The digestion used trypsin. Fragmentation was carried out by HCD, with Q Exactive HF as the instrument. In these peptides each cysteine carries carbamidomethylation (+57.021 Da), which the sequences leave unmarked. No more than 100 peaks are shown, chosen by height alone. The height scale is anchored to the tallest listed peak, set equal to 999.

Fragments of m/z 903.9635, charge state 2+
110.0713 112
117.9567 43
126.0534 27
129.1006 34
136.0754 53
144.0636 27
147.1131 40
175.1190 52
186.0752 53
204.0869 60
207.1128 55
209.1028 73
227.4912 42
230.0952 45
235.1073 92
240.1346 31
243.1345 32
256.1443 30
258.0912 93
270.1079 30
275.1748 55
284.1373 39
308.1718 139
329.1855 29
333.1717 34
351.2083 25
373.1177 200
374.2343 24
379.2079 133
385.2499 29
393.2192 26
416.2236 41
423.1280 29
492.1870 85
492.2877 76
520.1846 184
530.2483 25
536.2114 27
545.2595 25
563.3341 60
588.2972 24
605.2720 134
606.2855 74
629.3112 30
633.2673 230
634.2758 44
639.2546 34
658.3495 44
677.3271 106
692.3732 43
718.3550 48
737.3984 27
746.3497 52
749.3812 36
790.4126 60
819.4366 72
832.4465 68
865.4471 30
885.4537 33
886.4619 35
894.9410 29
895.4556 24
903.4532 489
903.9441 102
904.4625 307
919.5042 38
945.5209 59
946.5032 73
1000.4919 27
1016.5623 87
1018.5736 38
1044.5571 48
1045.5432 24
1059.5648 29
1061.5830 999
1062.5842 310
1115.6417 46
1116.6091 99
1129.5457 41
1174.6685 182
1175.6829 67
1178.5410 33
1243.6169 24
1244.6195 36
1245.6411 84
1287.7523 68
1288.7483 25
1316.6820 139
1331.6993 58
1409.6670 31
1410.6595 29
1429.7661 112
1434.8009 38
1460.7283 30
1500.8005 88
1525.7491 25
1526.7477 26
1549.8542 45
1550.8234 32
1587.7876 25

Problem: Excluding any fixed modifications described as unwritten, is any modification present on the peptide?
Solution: No modifications to list.

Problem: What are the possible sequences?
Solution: PCDFLIPVQSQHPIR [very strong]

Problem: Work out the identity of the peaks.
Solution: 110.07 = imm(H), 175.12 = y1, 230.10 = a2, 258.09 = b2, 373.12 = b3, 385.25 = y3, 492.19 = a4, 520.18 = b4, 605.27 = a5, 633.27 = b5, 634.28 = b5 M+1, 718.36 = a6, 737.40 = y6, 746.35 = b6, 865.45 = y7, 895.46 = precursor-NH3++, 946.50 = y8-H2O, 1044.56 = y9-NH3, 1061.58 = y9, 1062.58 = y9 M+1, 1174.67 = y10, 1287.75 = y11, 1288.75 = y11 M+1, 1434.80 = y12, 1549.85 = y13

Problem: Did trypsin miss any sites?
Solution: It has none.

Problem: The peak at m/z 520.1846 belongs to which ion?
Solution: The ion observed at m/z 520.1846 is b4. It represents the first 4 residues (PCDF), charge 1+.

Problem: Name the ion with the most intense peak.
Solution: Identity of m/z 1061.5830: y9 - the last 9 residues (PVQSQHPIR), charge 1+.

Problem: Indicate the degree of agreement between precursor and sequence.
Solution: The theoretical value, m/z 903.9696, yields a relative error of -6.8 ppm.